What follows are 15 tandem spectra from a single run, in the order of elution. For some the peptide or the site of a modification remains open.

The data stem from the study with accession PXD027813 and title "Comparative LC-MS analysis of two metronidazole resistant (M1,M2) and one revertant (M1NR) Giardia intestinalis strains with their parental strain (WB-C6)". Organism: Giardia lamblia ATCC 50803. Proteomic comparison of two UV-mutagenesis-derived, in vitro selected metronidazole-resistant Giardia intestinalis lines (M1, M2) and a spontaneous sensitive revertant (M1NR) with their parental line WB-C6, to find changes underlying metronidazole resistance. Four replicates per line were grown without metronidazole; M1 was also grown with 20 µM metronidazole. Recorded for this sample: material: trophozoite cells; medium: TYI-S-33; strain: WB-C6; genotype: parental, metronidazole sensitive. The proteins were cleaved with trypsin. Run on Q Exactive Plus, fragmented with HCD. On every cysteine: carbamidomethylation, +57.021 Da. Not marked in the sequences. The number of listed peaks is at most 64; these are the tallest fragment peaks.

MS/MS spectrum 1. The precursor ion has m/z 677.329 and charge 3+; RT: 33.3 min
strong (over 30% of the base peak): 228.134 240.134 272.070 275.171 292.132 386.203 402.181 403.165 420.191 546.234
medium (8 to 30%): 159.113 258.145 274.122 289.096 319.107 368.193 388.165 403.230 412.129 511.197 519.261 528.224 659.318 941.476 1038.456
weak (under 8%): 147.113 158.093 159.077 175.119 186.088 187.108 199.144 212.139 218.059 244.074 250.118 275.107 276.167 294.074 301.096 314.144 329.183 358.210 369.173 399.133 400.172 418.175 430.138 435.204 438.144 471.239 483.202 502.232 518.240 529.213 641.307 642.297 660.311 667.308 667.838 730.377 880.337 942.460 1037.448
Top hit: none found

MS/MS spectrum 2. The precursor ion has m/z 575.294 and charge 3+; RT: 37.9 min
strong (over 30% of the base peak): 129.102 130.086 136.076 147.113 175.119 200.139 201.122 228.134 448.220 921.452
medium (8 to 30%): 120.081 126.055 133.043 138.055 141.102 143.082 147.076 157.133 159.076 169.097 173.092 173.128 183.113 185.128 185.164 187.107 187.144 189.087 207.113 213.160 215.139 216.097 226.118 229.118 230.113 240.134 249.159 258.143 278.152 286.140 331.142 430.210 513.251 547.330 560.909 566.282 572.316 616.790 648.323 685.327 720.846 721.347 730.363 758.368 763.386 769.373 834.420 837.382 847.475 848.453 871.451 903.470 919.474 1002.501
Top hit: IAPAATDAYTVKDEEK selected as M+2
Reliability: 90%
Peak assignments: 147.113 is y1; 648.323 is y5; 685.327 is y12(2+); 720.846 is y13(2+); 769.373 is y14(2+); 513.251 is y14(3+); 185.128 is b2; 129.102 is y1-H2O; 130.086 is y1-NH3; 258.143 is y2-H2O; 730.363 is y6-NH3; 157.133 is a2; 136.076 is imm. Y; 721.347 is y13(2+) 13C

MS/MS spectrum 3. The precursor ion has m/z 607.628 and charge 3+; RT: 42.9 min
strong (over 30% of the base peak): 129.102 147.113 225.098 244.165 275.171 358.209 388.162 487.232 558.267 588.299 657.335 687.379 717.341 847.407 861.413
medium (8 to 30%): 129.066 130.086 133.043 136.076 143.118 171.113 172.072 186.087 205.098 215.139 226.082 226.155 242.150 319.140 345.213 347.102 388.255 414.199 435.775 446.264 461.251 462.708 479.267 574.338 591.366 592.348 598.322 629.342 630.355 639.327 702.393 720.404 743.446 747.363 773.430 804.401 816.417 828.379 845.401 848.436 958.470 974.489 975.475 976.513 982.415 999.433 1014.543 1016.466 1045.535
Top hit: SHYVAVFGNQETENPK selected as M+1
Reliability: 99%
Peak assignments: 147.113 is y1; 244.165 is y2; 358.209 is y3; 588.299 is y5; 717.341 is y6; 845.401 is y7; 1016.466 is y9; 225.098 is b2; 388.162 is b3; 487.232 is b4; 558.267 is b5; 657.335 is b6; 804.401 is b7; 975.475 is b9; 129.102 is y1-H2O; 130.086 is y1-NH3; 226.155 is y2-H2O; 828.379 is y7-NH3; 414.199 is y7-H2O(2+); 999.433 is y9-NH3; 639.327 is b6-H2O; 629.342 is a6; 143.118 is VA-CO internal; 171.113 is VA internal; 172.072 is GN internal; 205.098 is FG internal; 319.140 is FGN internal; 136.076 is imm. Y

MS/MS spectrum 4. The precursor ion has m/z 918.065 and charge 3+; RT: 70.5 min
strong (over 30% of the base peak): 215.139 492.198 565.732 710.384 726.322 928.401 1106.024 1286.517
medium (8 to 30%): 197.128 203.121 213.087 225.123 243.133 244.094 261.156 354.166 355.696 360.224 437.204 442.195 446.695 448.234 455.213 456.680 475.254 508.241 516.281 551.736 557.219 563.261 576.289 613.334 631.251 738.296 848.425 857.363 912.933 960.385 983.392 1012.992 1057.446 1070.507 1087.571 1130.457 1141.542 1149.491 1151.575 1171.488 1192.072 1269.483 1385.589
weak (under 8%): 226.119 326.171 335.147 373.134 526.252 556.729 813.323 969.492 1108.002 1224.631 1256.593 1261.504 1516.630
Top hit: SDCTWSFTTEAAQDPTQDPPPGSQK selected as M+1
Reliability: 60%
Peak assignments: 516.281 is y5; 613.334 is y6; 710.384 is y7; 355.696 is y7(2+); 1151.575 is y11; 576.289 is y11(2+); 1286.517 is b11

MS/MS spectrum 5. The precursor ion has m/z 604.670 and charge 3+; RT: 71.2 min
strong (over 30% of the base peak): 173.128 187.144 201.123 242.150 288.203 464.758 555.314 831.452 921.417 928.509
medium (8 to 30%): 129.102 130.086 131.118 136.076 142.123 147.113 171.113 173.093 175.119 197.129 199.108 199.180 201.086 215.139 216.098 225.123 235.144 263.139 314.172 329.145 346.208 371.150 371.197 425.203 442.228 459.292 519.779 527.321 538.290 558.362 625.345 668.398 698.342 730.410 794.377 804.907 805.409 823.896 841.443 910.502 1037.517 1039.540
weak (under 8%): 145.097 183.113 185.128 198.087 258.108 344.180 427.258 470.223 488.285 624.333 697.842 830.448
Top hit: LQEALLSQPTGDVLAQK selected as M+1
Reliability: 99%
Peak assignments: 147.113 is y1; 346.208 is y3; 459.292 is y4; 558.362 is y5; 730.410 is y7; 831.452 is y8; 928.509 is y9; 464.758 is y9(2+); 242.150 is b2; 371.197 is b3; 442.228 is b4; 555.314 is b5; 668.398 is b6; 129.102 is y1-H2O; 130.086 is y1-NH3; 910.502 is y9-H2O; 1039.540 is y10-NH3; 519.779 is y10-H2O(2+); 225.123 is b2-NH3; 425.203 is b4-NH3; 538.290 is b5-NH3; 527.321 is a5; 314.172 is EAL internal; 329.145 is QEA internal; 427.258 is EALL internal; 470.223 is PTGDV internal

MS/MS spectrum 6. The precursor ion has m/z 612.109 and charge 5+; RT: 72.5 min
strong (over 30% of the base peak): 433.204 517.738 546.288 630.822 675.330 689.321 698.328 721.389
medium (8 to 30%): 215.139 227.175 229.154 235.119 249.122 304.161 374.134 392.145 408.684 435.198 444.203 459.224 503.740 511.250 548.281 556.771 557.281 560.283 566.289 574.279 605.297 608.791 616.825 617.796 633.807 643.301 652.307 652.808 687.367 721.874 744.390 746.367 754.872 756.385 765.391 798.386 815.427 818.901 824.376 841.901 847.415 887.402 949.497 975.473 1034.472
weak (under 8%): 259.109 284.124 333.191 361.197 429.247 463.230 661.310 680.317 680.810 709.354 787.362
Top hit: IIPHLDEHSAFISSIEGPHQTAEIEER selected as M+1
Reliability: 99%
Peak assignments: 304.161 is y2; 433.204 is y3; 546.288 is y4; 675.330 is y5; 746.367 is y6; 847.415 is y7; 975.473 is y8; 556.771 is y9(2+); 605.297 is y10(2+); 633.807 is y11(2+); 698.328 is y12(2+); 754.872 is y13(2+); 798.386 is y14(2+); 841.901 is y15(2+); 227.175 is b2; 630.822 is b11(2+); 687.367 is b12(2+); 689.321 is y12-H2O(2+); 548.281 is b10-H2O(2+); 721.874 is b13-H2O(2+); 765.391 is b14-H2O(2+); 235.119 is PH internal; 284.124 is EGP internal; 463.230 is PHLD internal

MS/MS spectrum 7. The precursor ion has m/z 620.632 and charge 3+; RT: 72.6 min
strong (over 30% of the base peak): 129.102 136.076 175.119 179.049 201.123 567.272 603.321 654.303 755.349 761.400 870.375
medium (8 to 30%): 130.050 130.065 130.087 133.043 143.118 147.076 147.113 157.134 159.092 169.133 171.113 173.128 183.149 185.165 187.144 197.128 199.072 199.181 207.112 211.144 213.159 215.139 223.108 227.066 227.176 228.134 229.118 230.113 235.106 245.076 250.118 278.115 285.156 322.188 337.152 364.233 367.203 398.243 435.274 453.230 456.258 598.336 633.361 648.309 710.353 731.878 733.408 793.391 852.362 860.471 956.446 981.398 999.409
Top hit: LLHAYYVEDTSNMFR selected as M+1
Reliability: 99%
Peak assignments: 175.119 is y1; 322.188 is y2; 453.230 is y3; 567.272 is y4; 654.303 is y5; 755.349 is y6; 870.375 is y7; 999.409 is y8; 227.176 is b2; 364.233 is b3; 435.274 is b4; 598.336 is b5; 761.400 is b6; 860.471 is b7; 852.362 is y7-H2O; 981.398 is y8-H2O; 199.181 is a2; 733.408 is a6; 201.123 is VE-CO internal; 207.112 is AY-CO internal; 227.066 is ED-H2O internal; 229.118 is VE internal; 235.106 is AY internal; 245.076 is ED internal; 136.076 is imm. Y

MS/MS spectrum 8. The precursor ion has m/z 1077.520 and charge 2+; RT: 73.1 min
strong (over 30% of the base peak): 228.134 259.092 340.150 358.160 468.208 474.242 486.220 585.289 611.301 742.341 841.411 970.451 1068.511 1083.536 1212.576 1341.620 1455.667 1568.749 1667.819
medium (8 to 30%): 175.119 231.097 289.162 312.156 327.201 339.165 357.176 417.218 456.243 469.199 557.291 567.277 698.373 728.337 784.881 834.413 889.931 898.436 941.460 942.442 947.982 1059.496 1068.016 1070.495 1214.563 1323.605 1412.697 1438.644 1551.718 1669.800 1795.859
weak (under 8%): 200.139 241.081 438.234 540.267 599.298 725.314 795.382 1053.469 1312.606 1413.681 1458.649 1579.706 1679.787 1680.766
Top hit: EEVQVLNEELEVMHGQNR selected as M+1
Reliability: 99%
Peak assignments: 175.119 is y1; 289.162 is y2; 417.218 is y3; 474.242 is y4; 611.301 is y5; 742.341 is y6; 841.411 is y7; 970.451 is y8; 1083.536 is y9; 1212.576 is y10; 1341.620 is y11; 1455.667 is y12; 728.337 is y12(2+); 1568.749 is y13; 784.881 is y13(2+); 1667.819 is y14; 834.413 is y14(2+); 898.436 is y15(2+); 947.982 is y16(2+); 259.092 is b2; 358.160 is b3; 486.220 is b4; 585.289 is b5; 698.373 is b6; 941.460 is b8; 1070.495 is b9; 1679.787 is b14; 725.314 is y6-NH3; 1323.605 is y11-H2O; 1438.644 is y12-NH3; 1551.718 is y13-NH3; 889.931 is y15-NH3(2+); 241.081 is b2-H2O; 340.150 is b3-H2O; 468.208 is b4-H2O; 567.277 is b5-H2O; 795.382 is b7-NH3; 1053.469 is b9-NH3; 231.097 is a2; 557.291 is a5; 1068.016 is parent-H2O(2+); 1068.511 is parent-NH3(2+); 200.139 is VQ-CO internal; 228.134 is VQ internal; 327.201 is VQV internal; 339.165 is EVQ-H2O internal; 357.176 is EVQ internal; 456.243 is EVQV internal

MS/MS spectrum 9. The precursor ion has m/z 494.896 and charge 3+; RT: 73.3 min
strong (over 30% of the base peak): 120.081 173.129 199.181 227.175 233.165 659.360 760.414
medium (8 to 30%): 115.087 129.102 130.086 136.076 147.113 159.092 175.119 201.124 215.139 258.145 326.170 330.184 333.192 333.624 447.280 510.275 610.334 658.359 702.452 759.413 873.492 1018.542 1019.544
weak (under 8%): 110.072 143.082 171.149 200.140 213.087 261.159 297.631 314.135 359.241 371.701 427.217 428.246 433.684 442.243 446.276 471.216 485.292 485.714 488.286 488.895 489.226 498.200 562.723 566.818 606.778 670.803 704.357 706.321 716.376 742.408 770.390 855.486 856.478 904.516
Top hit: AAQLEDLSEELAR with a calcium ion in place of two protons (+37.947 Da); the site is not settled
Reliability: 40%
Peak assignments: 175.119 is y1; 359.241 is y3; 488.286 is y4; 704.357 is y6; 485.714 is y8(2+); 606.778 is y10(2+); 670.803 is y11(2+); 706.321 is y12(2+); 471.216 is y12(3+); 143.082 is b2; 115.087 is a2; 488.895 is parent-H2O(3+); 489.226 is parent-NH3(3+)

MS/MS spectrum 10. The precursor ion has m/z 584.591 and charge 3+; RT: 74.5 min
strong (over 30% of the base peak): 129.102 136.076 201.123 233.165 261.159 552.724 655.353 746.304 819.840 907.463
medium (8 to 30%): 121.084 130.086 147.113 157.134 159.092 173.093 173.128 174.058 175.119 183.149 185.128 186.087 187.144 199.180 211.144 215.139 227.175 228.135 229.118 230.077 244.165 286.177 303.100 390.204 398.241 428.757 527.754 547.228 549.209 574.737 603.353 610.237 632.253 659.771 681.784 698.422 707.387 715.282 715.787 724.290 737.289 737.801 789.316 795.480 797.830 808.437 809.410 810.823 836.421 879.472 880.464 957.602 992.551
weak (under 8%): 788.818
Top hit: LFEVDYYEPGPQTR + a calcium ion in place of two protons (+37.947 Da) (site open)
Reliability: 90%
Peak assignments: 175.119 is y1; 655.353 is y6; 574.737 is y9(2+); 632.253 is y10(2+); 681.784 is y11(2+); 746.304 is y12(2+); 819.840 is y13(2+); 261.159 is b2; 390.204 is b3; 737.801 is y12-NH3(2+); 233.165 is a2; 136.076 is imm. Y

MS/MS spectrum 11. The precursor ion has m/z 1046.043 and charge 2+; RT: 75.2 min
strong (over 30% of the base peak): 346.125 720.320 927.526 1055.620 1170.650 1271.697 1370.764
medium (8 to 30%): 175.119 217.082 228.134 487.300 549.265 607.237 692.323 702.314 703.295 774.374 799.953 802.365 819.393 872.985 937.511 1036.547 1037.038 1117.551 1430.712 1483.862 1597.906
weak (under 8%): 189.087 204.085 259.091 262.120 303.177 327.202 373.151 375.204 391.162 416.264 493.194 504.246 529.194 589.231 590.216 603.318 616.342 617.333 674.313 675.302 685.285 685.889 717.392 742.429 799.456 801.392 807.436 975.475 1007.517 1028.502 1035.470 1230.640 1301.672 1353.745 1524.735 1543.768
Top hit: SEEFNLVTDKPLTEAIQR selected as M+1
Reliability: 99%
Peak assignments: 175.119 is y1; 303.177 is y2; 416.264 is y3; 487.300 is y4; 616.342 is y5; 717.392 is y6; 927.526 is y8; 1055.620 is y9; 1170.650 is y10; 1271.697 is y11; 1370.764 is y12; 685.889 is y12(2+); 1483.862 is y13; 742.429 is y13(2+); 1597.906 is y14; 799.456 is y14(2+); 872.985 is y15(2+); 937.511 is y16(2+); 217.082 is b2; 346.125 is b3; 493.194 is b4; 607.237 is b5; 720.320 is b6; 819.393 is b7; 1035.470 is b9; 1353.745 is y12-NH3; 589.231 is b5-H2O; 590.216 is b5-NH3; 702.314 is b6-H2O; 703.295 is b6-NH3; 802.365 is b7-NH3; 189.087 is a2; 692.323 is a6; 1036.547 is parent-H2O(2+); 1037.038 is parent-NH3(2+); 228.134 is NL internal; 259.091 is EE internal; 262.120 is FN internal; 327.202 is NLV internal; 373.151 is EFN-H2O internal; 375.204 is FNL internal; 391.162 is EFN internal; 504.246 is EFNL internal; 799.953 is y14(2+) 13C

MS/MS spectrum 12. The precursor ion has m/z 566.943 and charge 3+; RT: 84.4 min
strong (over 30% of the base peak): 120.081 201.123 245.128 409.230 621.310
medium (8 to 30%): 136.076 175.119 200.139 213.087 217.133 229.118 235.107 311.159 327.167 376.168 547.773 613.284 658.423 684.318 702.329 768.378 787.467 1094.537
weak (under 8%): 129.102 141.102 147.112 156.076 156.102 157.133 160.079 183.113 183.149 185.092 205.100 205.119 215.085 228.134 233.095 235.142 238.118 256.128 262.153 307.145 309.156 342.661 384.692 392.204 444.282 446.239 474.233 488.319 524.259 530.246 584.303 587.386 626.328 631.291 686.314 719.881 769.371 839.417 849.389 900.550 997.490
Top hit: DIPFMPGTAFPDPHR selected as M+1
Reliability: 99%
Peak assignments: 175.119 is y1; 409.230 is y3; 205.119 is y3(2+); 524.259 is y4; 621.310 is y5; 311.159 is y5(2+); 768.378 is y6; 384.692 is y6(2+); 839.417 is y7; 997.490 is y9; 1094.537 is y10; 547.773 is y10(2+); 229.118 is b2; 392.204 is y3-NH3; 201.123 is a2; 185.092 is PD-CO internal; 213.087 is PD internal; 217.133 is PF-CO internal; 238.118 is PGT-H2O internal; 245.128 is PF internal; 256.128 is PGT internal; 327.167 is PGTA internal; 376.168 is PFM internal; 474.233 is PGTAF internal; 530.246 is PFMPG internal; 631.291 is PFMPGT internal; 120.081 is imm. F

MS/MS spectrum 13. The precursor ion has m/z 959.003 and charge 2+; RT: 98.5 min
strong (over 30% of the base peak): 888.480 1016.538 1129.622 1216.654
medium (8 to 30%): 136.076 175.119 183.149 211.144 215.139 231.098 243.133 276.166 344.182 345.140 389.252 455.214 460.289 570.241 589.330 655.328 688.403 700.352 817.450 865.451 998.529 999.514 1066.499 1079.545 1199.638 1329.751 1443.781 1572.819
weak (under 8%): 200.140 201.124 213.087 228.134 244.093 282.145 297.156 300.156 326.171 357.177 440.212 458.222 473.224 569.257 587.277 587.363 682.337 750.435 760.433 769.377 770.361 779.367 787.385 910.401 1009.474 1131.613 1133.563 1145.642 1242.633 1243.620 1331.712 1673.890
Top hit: LETENLSLQAEVEALTR selected as M+1
Reliability: 99%
Peak assignments: 175.119 is y1; 276.166 is y2; 389.252 is y3; 460.289 is y4; 589.330 is y5; 688.403 is y6; 817.450 is y7; 888.480 is y8; 1016.538 is y9; 1129.622 is y10; 1216.654 is y11; 1329.751 is y12; 1443.781 is y13; 1572.819 is y14; 1673.890 is y15; 243.133 is b2; 344.182 is b3; 473.224 is b4; 700.352 is b6; 787.385 is b7; 998.529 is y9-H2O; 999.514 is y9-NH3; 1199.638 is y11-NH3; 326.171 is b3-H2O; 455.214 is b4-H2O; 569.257 is b5-H2O; 570.241 is b5-NH3; 682.337 is b6-H2O; 769.377 is b7-H2O; 770.361 is b7-NH3; 215.139 is a2; 200.140 is NL-CO internal; 201.124 is LS internal; 213.087 is ET-H2O internal; 228.134 is NL internal; 231.098 is ET internal; 244.093 is EN internal; 282.145 is AEV-H2O internal; 300.156 is AEV internal; 345.140 is TEN internal; 357.177 is ENL internal; 458.222 is TENL internal

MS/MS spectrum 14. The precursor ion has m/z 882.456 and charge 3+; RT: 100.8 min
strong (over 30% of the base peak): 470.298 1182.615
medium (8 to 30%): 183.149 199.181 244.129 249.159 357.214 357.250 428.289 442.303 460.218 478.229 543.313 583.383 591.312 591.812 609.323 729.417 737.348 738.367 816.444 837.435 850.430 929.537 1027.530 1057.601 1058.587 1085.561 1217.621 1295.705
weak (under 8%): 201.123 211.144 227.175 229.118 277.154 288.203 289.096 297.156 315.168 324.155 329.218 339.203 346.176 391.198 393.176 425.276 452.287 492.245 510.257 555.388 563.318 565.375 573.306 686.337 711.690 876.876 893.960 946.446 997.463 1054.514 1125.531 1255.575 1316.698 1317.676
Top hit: YINSLPPESVVEVCGALSSVDAPIK selected as M+1
Reliability: 99%
Peak assignments: 357.250 is y3; 428.289 is y4; 543.313 is y5; 729.417 is y7; 816.444 is y8; 929.537 is y9; 1057.601 is y11; 1217.621 is y12; 609.323 is y12(2+); 1316.698 is y13; 1027.530 is y20(2+); 277.154 is b2; 391.198 is b3; 478.229 is b4; 591.312 is b5; 460.218 is b4-H2O; 573.306 is b5-H2O; 1182.615 is b11-NH3; 249.159 is a2; 563.318 is a5; 183.149 is LP-CO internal; 201.123 is SL internal; 211.144 is LP internal; 229.118 is VE internal; 289.096 is CGA internal; 297.156 is INS-H2O internal; 315.168 is INS internal; 324.155 is PPE internal; 510.257 is PPESV internal

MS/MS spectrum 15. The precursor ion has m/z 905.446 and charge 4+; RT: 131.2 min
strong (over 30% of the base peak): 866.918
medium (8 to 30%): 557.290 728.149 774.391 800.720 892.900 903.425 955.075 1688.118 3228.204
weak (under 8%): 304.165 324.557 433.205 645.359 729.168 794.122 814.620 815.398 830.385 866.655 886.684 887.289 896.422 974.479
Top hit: VTGGEILGTLADLDGEETLPPSCLGFAEEVIEER selected as M+2
Reliability: 60%
Peak assignments: 304.165 is y2; 433.205 is y3; 645.359 is y5; 774.391 is y6; 903.425 is y7; 974.479 is y8; 866.918 is y15(2+); 557.290 is b6